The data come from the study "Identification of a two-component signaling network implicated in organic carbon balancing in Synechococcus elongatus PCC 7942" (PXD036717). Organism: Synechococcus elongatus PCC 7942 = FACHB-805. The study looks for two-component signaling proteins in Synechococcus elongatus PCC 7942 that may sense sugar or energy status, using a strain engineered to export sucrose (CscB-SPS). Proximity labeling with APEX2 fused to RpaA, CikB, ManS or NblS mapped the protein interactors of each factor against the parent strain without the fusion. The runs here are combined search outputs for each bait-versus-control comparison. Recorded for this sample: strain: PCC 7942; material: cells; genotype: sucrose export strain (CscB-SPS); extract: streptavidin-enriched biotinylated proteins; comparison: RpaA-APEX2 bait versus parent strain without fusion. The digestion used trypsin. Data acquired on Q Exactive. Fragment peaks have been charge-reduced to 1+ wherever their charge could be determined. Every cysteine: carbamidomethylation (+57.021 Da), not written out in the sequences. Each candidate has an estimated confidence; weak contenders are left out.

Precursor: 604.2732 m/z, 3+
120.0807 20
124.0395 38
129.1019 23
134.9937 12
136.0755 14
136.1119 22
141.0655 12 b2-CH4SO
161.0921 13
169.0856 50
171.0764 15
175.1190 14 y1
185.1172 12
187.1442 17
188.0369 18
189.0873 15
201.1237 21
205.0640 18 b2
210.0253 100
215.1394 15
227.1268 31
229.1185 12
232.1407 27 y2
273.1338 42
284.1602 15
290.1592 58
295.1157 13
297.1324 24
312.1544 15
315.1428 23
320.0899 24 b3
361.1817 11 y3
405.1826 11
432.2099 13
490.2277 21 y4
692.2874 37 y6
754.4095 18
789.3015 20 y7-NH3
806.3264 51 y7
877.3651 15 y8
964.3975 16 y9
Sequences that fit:
1) GM(+15.99)DITIVTSANSDEEGR: 99%
Molecular formula: C71H119N21O32S
Calculated monoisotopic mass: 1809.8051 Da
Precursor mass error: -4.0 ppm
Bonds covered: 10 of 16
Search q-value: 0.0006
Taxon: Synechococcus elongatus
Measured neutral mass: 1809.798 Da